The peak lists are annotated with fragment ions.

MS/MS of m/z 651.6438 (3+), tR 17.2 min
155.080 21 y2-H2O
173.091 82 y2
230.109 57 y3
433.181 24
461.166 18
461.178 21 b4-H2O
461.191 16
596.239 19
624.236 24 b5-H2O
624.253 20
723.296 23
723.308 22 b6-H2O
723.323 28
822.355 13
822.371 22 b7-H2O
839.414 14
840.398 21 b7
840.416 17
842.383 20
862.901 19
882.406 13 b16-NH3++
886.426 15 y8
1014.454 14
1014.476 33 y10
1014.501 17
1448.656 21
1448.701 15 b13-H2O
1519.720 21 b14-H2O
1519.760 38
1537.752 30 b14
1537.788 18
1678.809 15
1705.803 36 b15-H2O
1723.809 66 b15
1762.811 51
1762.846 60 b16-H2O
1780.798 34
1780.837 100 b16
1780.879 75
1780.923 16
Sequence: EPDHYVVVGAQRDAWGPG
Conf.: 0.90
Backbone bonds with an ion: 6 of 17; Protein: Transferrin receptor protein 1 (TFRC, P02786); Location: 398-415; Species: Homo sapiens; Order taken from the database: E1-V7, G9-A10, Q11-A14, P17-G18

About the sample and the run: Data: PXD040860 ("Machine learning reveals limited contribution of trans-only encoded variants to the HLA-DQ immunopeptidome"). Sample from Homo sapiens. Sample conditions: run type: fraction series; strain: IHW09031; material: HLA-homozygous B lymphoblastoid cells; medium: RPMI with 15% fetal bovine serum and sodium pyruvate; extract: HLA-DQ-bound peptides (SPVL3 antibody affinity eluate); fraction: RP-HPLC fraction 20. The analysis was done without digesting the sample with a protease. The instrument in this experiment was TripleTOF 5600.